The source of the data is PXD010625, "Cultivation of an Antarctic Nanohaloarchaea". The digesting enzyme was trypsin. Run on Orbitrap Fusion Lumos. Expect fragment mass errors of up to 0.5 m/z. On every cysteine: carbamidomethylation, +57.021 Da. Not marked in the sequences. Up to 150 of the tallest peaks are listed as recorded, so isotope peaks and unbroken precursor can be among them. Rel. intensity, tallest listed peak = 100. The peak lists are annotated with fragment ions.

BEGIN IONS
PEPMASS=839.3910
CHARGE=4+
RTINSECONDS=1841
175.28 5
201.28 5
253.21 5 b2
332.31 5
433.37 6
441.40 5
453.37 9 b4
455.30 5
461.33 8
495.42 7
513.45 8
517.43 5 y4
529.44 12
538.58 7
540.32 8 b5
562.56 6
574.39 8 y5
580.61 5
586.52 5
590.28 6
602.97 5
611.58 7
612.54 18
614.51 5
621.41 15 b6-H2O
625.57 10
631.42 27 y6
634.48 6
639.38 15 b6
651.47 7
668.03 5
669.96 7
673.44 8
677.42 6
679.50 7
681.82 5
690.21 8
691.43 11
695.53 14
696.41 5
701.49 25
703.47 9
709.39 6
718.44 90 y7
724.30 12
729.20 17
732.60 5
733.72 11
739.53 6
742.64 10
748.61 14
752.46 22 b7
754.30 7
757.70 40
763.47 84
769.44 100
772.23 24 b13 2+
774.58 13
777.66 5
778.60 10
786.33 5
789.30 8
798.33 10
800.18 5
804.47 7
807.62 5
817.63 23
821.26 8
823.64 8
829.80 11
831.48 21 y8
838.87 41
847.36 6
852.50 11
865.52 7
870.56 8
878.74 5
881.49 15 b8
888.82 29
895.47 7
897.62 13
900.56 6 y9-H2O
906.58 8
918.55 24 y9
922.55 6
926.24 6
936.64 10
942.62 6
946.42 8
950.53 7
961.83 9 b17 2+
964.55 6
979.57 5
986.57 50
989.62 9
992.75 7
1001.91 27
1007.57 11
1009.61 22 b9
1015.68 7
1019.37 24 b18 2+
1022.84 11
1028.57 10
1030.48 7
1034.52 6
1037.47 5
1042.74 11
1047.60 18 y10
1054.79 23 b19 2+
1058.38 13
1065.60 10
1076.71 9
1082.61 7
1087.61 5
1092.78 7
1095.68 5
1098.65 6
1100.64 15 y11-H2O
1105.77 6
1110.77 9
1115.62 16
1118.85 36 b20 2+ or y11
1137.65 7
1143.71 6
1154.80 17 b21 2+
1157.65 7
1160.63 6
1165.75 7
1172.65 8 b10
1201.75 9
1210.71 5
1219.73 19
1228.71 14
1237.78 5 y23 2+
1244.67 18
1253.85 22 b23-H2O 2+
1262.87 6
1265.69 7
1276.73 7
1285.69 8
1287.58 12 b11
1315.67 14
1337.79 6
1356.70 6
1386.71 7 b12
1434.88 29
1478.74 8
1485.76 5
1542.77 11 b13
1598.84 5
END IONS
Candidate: DHAESVIEQYDVRPPNADAEAESLSGGNQQK
Estimated probability: 99%
Bond coverage: 21 of 30